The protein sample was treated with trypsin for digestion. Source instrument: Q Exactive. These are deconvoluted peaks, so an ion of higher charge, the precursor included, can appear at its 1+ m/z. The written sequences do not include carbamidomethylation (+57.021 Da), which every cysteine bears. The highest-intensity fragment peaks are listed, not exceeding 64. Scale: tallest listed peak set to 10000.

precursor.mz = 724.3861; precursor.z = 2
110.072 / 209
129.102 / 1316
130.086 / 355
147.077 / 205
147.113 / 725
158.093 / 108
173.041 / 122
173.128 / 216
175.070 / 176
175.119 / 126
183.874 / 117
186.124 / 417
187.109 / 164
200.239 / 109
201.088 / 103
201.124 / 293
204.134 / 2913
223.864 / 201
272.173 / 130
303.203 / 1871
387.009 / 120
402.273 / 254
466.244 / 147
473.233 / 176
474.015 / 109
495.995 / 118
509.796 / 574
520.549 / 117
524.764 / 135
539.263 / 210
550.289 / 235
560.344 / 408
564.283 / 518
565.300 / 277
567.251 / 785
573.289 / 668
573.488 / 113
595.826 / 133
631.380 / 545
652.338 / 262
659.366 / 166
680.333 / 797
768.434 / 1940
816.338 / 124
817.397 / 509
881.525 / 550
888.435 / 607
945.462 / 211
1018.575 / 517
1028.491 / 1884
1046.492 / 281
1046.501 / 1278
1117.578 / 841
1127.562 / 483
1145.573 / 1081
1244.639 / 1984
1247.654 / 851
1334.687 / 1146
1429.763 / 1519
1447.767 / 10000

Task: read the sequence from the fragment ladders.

The precursor is at m/z 724.3861, its charge is 2+, and its neutral mass is 1446.758 Da.

y fragments, read from the C-terminus, starting with one water and one proton (19.018):
y1 147.113: +128.095 = K
y2 204.134: +57.021 = G
y3 303.203: +99.069 = V
y4 402.273: +99.070 = V
y6 560.344: +158.071 = a gap, perhaps A + S, or G + T
y7 631.380: +71.036 = A
y8 768.434: +137.054 = H
y9 881.525: +113.091 = L/I
y10 1018.575: +137.050 = H
y ion 1247.654: +229.079 = a gap, perhaps D + N
y ion 1334.687: +87.033 = S
MH+ minus the last y ion: 113.08 = L/I

Here is the b series, read from the N-terminus and starting from a proton (1.007):
b2 201.124: +200.117 = a gap, perhaps L/I + S, or T + V
b ion 567.251: +366.127 = a gap of unknown composition
b ion 680.333: +113.082 = L/I
b ion 817.397: +137.064 = H
b ion 888.435: +71.038 = A
b ion 945.462: +57.027 = G
b ion 1046.501: +101.039 = T
b ion 1145.573: +99.072 = V
b ion 1244.639: +99.066 = V
MH+ minus water minus the last b ion: 185.12 = a gap, perhaps G + K

Sequence with mass gaps: LS[229.079 Da]HLHAGTVVGK. Any L could be I.

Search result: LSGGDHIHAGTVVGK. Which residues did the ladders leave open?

GGD accounts for the 229.079 gap (calc. 229.070).
Whole peptide: calculated 1446.758 Da, measured 1446.758.

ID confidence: firm
Marked peaks: 110.072 imm H, 129.102 y1-H2O, 130.086 y1-NH3, 147.113 y1, 173.128 a2, 186.124 y2-H2O, 187.109 y2-NH3, 201.124 b2, 204.134 y2, 303.203 y3, 402.273 y4, 473.233 b10++, 509.796 y10++, 539.263 a6, 560.344 y6, 564.283 b12-H2O++, 567.251 b6, 573.289 b12++, 595.826 y12++, 631.380 y7, 680.333 b7, 768.434 y8, 817.397 b8, 881.525 y9, 888.435 b9, 945.462 b10, 1018.575 y10, 1028.491 b11-H2O, 1046.501 b11, 1117.578 a12, 1127.562 b12-H2O, 1145.573 b12, 1244.639 b13, 1247.654 y13, 1334.687 y14, 1447.767 parent